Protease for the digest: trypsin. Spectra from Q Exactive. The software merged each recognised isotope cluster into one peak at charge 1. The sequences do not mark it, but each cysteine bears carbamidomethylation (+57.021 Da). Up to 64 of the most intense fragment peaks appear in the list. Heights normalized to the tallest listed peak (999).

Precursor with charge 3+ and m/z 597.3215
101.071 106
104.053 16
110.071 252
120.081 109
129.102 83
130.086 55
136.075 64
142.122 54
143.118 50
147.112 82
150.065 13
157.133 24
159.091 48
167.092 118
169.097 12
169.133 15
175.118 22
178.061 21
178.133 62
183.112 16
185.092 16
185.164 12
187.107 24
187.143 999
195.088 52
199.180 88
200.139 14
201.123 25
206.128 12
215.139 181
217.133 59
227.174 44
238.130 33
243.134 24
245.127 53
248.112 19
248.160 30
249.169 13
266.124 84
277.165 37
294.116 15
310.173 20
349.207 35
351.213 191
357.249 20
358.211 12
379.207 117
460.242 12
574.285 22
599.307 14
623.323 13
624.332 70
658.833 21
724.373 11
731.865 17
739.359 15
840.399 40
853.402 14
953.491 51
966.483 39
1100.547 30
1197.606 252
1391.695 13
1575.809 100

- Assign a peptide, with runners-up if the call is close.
  TIIAGHPFLTDFQTTK (confidence 0.99)

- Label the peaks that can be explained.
  147.112 -> y1 | 248.160 -> y2 | 349.207 -> y3 | 624.332 -> y5 | 739.359 -> y6 | 840.399 -> y7 | 953.491 -> y8 | 1100.547 -> y9 | 1197.606 -> y10 | 599.307 -> y10^2 | 1391.695 -> y12 | 731.865 -> y13^2 | 1575.809 -> y14 | 215.139 -> b2 | 129.102 -> y1-H2O | 130.086 -> y1-NH3 | 460.242 -> y4-NH3 | 658.833 -> y11-H2O^2 | 187.143 -> a2 | 167.092 -> GH-CO internal | 195.088 -> GH internal | 199.180 -> II-CO internal | 217.133 -> PF-CO internal | 227.174 -> II internal | 245.127 -> PF internal | 266.124 -> AGH internal | 358.211 -> PFL internal | 379.207 -> IAGH internal | 574.285 -> PFLTD internal | 101.071 -> imm. Q | 110.071 -> imm. H | 120.081 -> imm. F

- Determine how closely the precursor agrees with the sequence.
  From the calculated m/z, 597.3210, an error of +0.9 ppm follows.